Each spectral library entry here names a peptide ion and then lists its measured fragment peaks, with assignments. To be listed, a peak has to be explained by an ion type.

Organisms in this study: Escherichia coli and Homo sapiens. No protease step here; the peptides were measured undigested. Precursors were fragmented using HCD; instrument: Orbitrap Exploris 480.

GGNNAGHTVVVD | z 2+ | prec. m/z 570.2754
907.438	10000 b10
808.369	6143 b9
233.113	4817 y2
890.415	2600 b10-NH3
790.358	2576 b9-H2O
791.349	2310 b9-NH3
709.297	1741 b8
889.427	1648 b10-H2O
171.149	1591 internal VV-CO
110.071	1350 Imm-H
199.144	1271 internal VV
879.443	1167 a10
608.253	1094 b7
134.045	1058 y1
780.373	889 a9
691.285	781 b8-H2O
692.275	608 b8-NH3
404.688	600 b9 2+
396.174	598 b9-NH3 2+
229.093	439 b3
395.683	431 b9-H2O 2+
1006.508	389 b11
445.710	373 b10-NH3 2+
395.203	310 internal GHTV
414.173	300 b5
591.225	289 b7-NH3
195.090	255 internal GH
779.400	248 y8-H2O
115.050	246 b2
681.311	231 a8
Estimated probability: 0.99

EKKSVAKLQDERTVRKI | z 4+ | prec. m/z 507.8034
451.283	10000 y7 2+
503.551	8677 precursor-NH3 4+
503.301	7334 precursor-H2O 4+
629.366	4248 y10 2+
572.826	2617 y9 2+
591.023	1949 y15 3+
240.134	1658 b2-H2O
693.415	1455 y11 2+
564.321	1241 b10 2+
728.935	1160 y12 2+
548.325	1054 y14 3+
625.366	895 b6-H2O
821.983	808 y14 2+
377.235	679 b7-H2O 2+
442.772	588 y7-NH3 2+
433.777	561 b8-H2O 2+
386.237	507 b3
486.625	434 y12 3+ isotope
554.331	390 b5-H2O
563.817	381 y9-H2O 2+
486.291	370 y12 3+
200.139	368 y3-NH3 2+
386.763	347 y6 2+
368.228	343 b3-H2O
753.456	336 b7-H2O
434.273	334 b8-NH3 2+
171.113	303 internal VA
485.273	289 internal KLQD
616.413	275 y5
442.277	272 y7-H2O 2+
Estimated probability: 0.99

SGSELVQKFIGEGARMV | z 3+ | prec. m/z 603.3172
719.351	10000 y7
832.437	3569 y8
120.081	3179 Imm-F
979.504	3096 y9
533.287	2739 y5
976.513	1698 b9
145.061	1385 b2
1107.597	1282 y10
343.125	1169 b4-H2O
609.824	1093 y11-NH3 2+
662.330	1093 y6
724.408	963 y13 2+
667.869	937 y12 2+
554.303	912 y10 2+
701.343	909 b7
217.082	847 internal SE
232.093	830 b3
228.134	799 internal VQ
214.083	776 b3-H2O
609.329	750 y11-H2O 2+
361.136	717 b4
257.161	714 internal QK
474.219	690 b5
117.066	688 a2
829.444	663 b8
456.207	596 b5-H2O
185.165	579 internal LV-CO
573.287	568 b6
199.071	555 internal SE-H2O
330.167	544 internal SEL
618.330	533 y11 2+
1235.660	465 y11
958.499	464 b9-H2O
159.076	417 internal GE-CO
187.071	415 internal GE
446.223	409 a5
189.087	392 internal SE-CO
315.129	355 internal GEGA
356.230	350 internal VQK
503.300	347 internal VQKF
213.160	347 internal LV
243.134	321 internal EL
702.333	315 y7-NH3
476.267	309 y4
Estimated probability: 0.99

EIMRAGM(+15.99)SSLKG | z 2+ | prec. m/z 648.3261
1092.519	10000 b10
616.327	9520 precursor-CH4SO 2+
204.134	7601 y2
1028.520	6816 b10-CH4SO
1064.522	6717 a10
979.436	5106 b9
915.439	3031 b9-CH4SO
639.325	2642 precursor-H2O 2+
215.139	2092 a2
961.423	1707 b9-H2O
187.108	1631 y2-NH3
317.218	1084 y3
1074.519	1037 b10-H2O
951.446	1011 a9
892.399	875 b8
530.273	833 b4
243.135	822 b2
394.183	819 b7-H2O 2+
787.367	758 b7-H2O
805.366	718 b7
1053.517	569 y10
766.386	467 y8
741.373	451 b7-CH4SO
583.807	441 y11 2+
864.403	403 a8
Estimated probability: 0.95

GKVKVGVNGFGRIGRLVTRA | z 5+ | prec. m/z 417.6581
129.102	10000 internal VG-CO
557.997	9478 y16 3+
524.974	7993 y15 3+
472.944	6362 y13 3+
434.930	1749 y12 3+
186.123	1747 b2
600.697	1569 y17 3+
414.253	981 precursor-NH3 5+
505.965	975 y14 3+
228.170	972 internal KV
285.193	917 b3
414.453	916 precursor-NH3 5+ isotope
406.251	655 y19 5+
700.395	595 y13-NH3 2+
169.097	587 b2-NH3
256.165	550 internal VGV
541.334	490 y10-NH3 2+
120.080	464 Imm-F
455.333	464 internal KVKV
559.347	398 y5
366.899	391 y10 3+
411.252	367 b9-H2O 2+
267.181	339 b3-H2O
414.651	332 precursor-NH3 5+ 2nd isotope
157.097	323 internal VG
347.205	319 y3
327.240	316 internal VKV
443.290	300 y8 2+
512.359	294 b5
413.288	285 b4
Estimated probability: 0.99

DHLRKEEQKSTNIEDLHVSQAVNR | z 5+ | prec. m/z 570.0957
674.358	10000 y6
110.071	9468 Imm-H
773.426	4365 y7
608.635	4240 b15 3+
512.285	3554 y9 2+
634.324	2925 y11 2+
912.451	2731 b15 2+
566.894	2521 precursor-NH3 5+ isotope
566.692	2465 precursor-NH3 5+
459.269	2178 y4
733.873	2171 b12 2+
587.327	2038 y5
690.866	1869 y12 2+
253.093	1856 b2
567.092	1678 precursor-NH3 5+ 2nd isotope
455.746	1541 y8 2+
625.319	1506 y11-H2O 2+
968.992	1490 b16 2+
725.355	1303 b12-NH3 2+
388.231	1237 y3
289.161	966 y2
747.891	960 y13 2+
Estimated probability: 0.99